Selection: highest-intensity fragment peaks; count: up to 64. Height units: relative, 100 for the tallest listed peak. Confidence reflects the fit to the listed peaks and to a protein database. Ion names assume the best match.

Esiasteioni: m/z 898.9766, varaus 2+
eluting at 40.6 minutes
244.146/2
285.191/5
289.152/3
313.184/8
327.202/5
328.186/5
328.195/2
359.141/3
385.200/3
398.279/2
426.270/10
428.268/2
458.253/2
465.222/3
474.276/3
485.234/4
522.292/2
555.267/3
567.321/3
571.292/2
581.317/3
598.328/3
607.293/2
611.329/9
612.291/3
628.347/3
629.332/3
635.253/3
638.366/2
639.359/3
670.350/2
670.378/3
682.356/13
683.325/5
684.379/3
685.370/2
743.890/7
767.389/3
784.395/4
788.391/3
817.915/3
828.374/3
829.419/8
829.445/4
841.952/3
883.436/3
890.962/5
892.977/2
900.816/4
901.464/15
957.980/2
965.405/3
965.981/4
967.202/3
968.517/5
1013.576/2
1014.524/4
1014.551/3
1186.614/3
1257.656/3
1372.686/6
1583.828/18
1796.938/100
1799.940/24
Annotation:
m/z 474.276: y4
m/z 611.329: y5
m/z 682.356: y6
m/z 829.419: y7
m/z 1583.828: y14
m/z 841.952: y15^2
m/z 313.184: b4
m/z 426.270: b5
m/z 598.328: b7
m/z 784.395: b8
m/z 968.517: b10
m/z 1186.614: b12
m/z 328.195: y3-18
m/z 883.436: y8-17
m/z 285.191: a4
m/z 1796.938: p
m/z 328.186: int(VID)
m/z 465.222: int(AHQQ)
Peptide matches:
1. GGVVIDGWIAFAHQQAK (near certain, 99%)
Modifications: none | Backbone bonds with an ion: 10 of 16 | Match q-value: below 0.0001 | Taxon: Caulobacter vibrioides | Precursor neutral mass: 1795.939 Da | Residues whose order the peaks leave open: D6-G7, I9-A10, Q14-K17

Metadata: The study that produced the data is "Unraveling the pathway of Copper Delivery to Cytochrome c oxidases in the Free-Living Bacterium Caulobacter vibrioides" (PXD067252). Taxonomy: Caulobacter vibrioides NA1000. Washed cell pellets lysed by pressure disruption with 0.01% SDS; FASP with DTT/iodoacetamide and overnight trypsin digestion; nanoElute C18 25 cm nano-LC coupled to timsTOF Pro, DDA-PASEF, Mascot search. Experimental condition: strain: NA1000; material: whole cells. Proteolytic enzyme: trypsin. Source instrument: timsTOF Pro.